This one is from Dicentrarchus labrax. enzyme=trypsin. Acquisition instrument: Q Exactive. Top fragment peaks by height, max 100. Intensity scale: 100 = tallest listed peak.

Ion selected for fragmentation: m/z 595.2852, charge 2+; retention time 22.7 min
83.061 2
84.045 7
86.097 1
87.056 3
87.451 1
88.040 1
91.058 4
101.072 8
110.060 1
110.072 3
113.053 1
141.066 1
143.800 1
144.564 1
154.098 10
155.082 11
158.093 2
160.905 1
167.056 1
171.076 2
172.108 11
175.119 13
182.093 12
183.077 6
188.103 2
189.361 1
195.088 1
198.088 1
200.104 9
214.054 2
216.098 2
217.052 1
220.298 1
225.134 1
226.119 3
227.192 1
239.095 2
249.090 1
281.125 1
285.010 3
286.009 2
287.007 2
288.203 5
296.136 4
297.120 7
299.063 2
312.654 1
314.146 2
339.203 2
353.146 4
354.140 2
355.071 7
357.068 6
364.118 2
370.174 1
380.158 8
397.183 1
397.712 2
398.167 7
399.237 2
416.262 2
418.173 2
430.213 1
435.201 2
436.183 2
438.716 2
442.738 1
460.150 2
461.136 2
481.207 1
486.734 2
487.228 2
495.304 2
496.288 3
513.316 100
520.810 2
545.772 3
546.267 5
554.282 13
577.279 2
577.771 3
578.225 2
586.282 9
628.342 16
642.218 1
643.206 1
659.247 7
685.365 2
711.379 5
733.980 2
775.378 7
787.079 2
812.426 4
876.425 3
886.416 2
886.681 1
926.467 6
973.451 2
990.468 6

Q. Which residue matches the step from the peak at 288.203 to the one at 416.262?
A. Between the peaks lies a gap of 128.059, matching glutamine (Q), for which the residue mass is 128.059.

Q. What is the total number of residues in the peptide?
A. 10 residues.

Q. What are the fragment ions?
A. y1 (175.119), y2 (288.203), y3 (416.262), y4 (513.316), y5 (628.342), y6 (775.378), y7 (876.425), y7(2+) (438.716), y8 (990.468), b2 (200.104), b3 (314.146), y1-NH3 (158.093), y3-NH3 (399.237), y4-H2O (495.304), y4-NH3 (496.288), y6-CH4SO (711.379), y7-CH4SO (812.426), y8-CH4SO (926.467), y8-NH3 (973.451), y8-H2O(2+) (486.734), y8-NH3(2+) (487.228), b2-H2O (182.093), b2-NH3 (183.077), b3-H2O (296.136), b3-NH3 (297.120), b4-H2O (397.183), b4-NH3 (398.167), b6-H2O (659.247), a1 (101.072), a2 (172.108), prec-H2O(2+) (586.282), int. NT-CO (188.103), int. NT-H2O (198.088), int. NT (216.098), int. PQ (226.119), int. TM[Oxidation] (249.090), int. PQL (339.203), int. TM[Oxidation]D (364.118), imm(Q-NH3) (84.045), imm(L/I) (86.097), imm(N) (87.056), imm(D) (88.040)

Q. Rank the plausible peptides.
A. QANTM[Oxidation]DPQLR (99%)

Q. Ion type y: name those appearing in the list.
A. y1, y2, y3, y4, y5, y6, y7 and y8.

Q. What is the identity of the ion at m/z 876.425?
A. The peak at m/z 876.425 is assigned to y7, which represents the last 7 residues (TMDPQLR), charge 1+.